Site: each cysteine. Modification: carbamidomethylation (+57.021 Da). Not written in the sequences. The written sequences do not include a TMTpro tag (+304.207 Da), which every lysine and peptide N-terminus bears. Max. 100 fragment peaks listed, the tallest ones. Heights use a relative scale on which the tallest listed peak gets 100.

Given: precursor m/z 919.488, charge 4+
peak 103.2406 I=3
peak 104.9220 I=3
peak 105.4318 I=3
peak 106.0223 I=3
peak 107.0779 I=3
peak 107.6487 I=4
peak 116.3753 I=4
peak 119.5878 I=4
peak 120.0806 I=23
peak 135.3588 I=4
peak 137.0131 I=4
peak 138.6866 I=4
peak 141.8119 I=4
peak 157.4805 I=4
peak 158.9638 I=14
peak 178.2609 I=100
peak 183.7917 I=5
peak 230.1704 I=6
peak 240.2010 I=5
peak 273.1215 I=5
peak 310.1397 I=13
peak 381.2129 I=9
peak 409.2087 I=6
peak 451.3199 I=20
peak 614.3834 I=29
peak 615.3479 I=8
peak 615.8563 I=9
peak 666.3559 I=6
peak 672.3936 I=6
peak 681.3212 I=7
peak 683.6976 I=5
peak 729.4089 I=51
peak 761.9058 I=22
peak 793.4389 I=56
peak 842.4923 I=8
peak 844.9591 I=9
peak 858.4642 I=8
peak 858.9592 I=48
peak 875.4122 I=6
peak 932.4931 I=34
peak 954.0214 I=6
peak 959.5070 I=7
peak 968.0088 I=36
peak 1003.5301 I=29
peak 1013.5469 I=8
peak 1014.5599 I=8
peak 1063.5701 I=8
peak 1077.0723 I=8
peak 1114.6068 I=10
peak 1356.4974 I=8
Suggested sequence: FSKEEIDQMFAAFPPDVTGNLDYK
Probability: 99%
Modified residues: only the fixed ones
Bond coverage: 12 of 23
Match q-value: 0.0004
Protein match: Myosin regulatory light chain 2, ventricular/cardiac muscle isoform (Myl2, P51667)
Location: 130-153
Organism: Mus musculus
Observed mass: 3673.923 Da
Residues whose order the peaks leave open: F1-E5, I6-Q8, P14-V17, T18-N20
Ions assigned: 793.4389 [b8²⁺], 729.4089 [y3], 858.9592 [b9²⁺], 968.0088 [b11²⁺], 932.4931 [b10²⁺], 1003.5301 [b12²⁺], 614.3834 [y2], 120.0806 [immonium F], 761.9058 [y11²⁺], 451.3199 [y1], 310.1397 [int(PPD)], 1114.6068 [y7], 1077.0723 [b13²⁺], 842.4923 [y4], 615.3479 [b5²⁺], 959.5070 [b11-NH3²⁺], 409.2087 [int(PPDV)], 273.1215 [int(TGN)]

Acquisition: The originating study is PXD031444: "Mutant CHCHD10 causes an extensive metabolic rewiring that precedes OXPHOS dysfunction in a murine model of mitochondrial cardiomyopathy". The sample was obtained from Mus musculus. Conditions of this sample: material: heart. enzyme=trypsin. Run on Orbitrap Fusion Lumos, fragmented with HCD.